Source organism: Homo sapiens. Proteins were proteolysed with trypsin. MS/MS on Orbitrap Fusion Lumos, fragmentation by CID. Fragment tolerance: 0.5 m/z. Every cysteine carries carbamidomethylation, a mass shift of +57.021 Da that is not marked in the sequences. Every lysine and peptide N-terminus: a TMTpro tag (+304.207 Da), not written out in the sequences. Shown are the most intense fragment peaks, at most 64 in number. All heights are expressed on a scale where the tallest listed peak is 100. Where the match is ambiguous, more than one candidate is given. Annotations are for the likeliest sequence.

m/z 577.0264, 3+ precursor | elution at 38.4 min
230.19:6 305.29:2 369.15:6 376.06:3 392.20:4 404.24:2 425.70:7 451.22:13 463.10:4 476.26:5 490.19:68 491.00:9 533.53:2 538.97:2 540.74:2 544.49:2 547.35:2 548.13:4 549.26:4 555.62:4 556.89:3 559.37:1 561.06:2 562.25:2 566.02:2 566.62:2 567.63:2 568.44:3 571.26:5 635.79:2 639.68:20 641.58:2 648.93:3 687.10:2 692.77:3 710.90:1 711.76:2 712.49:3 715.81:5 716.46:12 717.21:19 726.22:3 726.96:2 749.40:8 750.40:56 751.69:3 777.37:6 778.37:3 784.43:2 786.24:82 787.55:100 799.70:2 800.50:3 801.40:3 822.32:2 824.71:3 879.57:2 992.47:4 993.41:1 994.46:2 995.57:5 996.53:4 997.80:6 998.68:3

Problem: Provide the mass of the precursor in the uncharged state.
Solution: That works out to 1728.057 Da: (m/z − 1.00728) × 3.

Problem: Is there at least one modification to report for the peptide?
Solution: Modifications to report: none.

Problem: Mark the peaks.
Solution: 490.19 b3^2 | 750.40 y4 | 639.68 b6^2 | 451.22 y1 | 992.47 y6 | 538.97 b4^2 | 993.41 y6 M+1

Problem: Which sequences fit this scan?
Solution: KLEPSDK
Assignment confidence: almost certain, 98%
Close rivals: none close

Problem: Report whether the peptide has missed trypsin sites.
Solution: 1 missed: after K1.